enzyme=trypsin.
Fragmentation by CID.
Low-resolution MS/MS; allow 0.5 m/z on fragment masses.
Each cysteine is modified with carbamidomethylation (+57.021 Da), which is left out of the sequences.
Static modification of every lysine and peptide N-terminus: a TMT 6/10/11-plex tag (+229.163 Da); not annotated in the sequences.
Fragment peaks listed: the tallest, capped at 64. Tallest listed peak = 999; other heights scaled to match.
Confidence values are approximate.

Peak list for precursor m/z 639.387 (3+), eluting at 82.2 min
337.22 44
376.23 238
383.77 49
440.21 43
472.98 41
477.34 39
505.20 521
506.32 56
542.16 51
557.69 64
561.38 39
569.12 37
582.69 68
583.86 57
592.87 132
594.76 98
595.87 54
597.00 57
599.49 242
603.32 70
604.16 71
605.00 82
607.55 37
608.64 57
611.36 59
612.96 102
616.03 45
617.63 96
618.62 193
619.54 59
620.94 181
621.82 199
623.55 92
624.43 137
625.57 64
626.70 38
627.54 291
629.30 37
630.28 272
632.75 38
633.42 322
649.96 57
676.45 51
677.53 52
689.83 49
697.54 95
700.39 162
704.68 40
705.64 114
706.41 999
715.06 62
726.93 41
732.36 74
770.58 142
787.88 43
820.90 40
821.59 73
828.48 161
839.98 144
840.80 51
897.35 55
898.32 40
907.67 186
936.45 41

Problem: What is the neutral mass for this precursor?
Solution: By the relation M = (m/z − 1.00728) × 3, M is 1915.139 Da.

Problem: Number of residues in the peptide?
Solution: 13 residues long.

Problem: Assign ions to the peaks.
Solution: 376.23 y1+, 505.20 y2+, 506.32 y2+ isotope, 592.87 b9++, 633.42 precursor-H2O+++, 697.54 b4+ or b11-H2O++, 706.41 b11++, 732.36 y4+

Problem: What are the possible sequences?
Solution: {"LLLQSIGETNIEK": "near certain"}

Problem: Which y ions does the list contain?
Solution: y1, y2 and y4.